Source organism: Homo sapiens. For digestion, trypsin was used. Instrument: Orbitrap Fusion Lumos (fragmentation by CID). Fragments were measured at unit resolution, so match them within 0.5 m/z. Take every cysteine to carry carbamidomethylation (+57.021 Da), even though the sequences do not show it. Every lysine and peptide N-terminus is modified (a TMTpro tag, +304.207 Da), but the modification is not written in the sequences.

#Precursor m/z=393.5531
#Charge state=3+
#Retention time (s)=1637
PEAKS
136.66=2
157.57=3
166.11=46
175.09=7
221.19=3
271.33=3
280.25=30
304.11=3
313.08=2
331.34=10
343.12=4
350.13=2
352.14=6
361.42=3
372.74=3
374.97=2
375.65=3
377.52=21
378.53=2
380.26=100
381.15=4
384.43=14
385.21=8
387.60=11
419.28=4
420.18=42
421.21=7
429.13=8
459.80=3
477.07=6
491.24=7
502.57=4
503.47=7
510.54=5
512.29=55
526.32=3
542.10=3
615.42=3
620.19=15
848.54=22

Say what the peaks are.
166.11 y2^2, 175.09 y1, 280.25 y4^2, 331.34 y2, 380.26 y6^2, 387.60 precursor-H2O^3, 420.18 b1, 421.21 b1 M+1, 491.24 b2, 620.19 b3, 848.54 b5

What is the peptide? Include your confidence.
DAELDRR
Probability: 0.95

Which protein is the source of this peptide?
Coiled-coil domain-containing protein 9B (CCDC9B, Q6ZUT6), residues 63 to 69.